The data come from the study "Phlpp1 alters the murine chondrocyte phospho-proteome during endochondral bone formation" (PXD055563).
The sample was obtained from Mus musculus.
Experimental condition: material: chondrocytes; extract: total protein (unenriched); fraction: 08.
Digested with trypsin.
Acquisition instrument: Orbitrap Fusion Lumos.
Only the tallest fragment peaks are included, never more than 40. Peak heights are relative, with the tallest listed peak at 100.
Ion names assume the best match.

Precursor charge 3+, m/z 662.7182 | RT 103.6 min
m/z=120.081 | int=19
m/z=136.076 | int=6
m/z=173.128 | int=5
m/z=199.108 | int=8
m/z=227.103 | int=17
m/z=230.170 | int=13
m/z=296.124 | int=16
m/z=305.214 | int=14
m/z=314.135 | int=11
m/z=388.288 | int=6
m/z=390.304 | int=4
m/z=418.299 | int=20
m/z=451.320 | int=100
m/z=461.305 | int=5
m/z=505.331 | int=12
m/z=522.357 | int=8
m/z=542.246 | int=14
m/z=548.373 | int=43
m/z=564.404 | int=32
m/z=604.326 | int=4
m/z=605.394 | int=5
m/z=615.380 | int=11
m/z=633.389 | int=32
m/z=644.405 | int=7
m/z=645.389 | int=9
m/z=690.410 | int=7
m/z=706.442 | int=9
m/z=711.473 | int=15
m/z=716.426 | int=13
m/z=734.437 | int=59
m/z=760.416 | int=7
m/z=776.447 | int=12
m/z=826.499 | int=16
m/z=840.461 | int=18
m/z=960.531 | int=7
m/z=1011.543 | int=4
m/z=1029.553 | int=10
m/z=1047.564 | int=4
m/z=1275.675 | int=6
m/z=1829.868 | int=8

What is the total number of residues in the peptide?
Length: 12 residues.

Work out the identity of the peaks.
* 120.081 = Imm-F
* 199.108 = int TP
* 227.103 = int PE
* 296.124 = int PES-H2O
* 305.214 = whole tag
* 314.135 = int PES
* 390.304 = a1
* 418.299 = b1
* 451.320 = y1
* 505.331 = b2
* 542.246 = int PESLD
* 564.404 = y2
* 605.394 = a3
* 615.380 = b3-H2O
* 633.389 = b3
* 706.442 = a4
* 711.473 = y3
* 716.426 = b4-H2O
* 734.437 = b4
* 826.499 = y4
* 960.531 = b6
* 1029.553 = b7-H2O
* 1047.564 = b7
* 1275.675 = b9

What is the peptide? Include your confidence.
[+304.2071]-LSQTPESLDFLK[+304.2071], near certain, 99%

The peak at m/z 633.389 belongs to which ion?
The identity of the m/z 633.389 peak is b3: the first 3 residues (LSQ), charge 1+.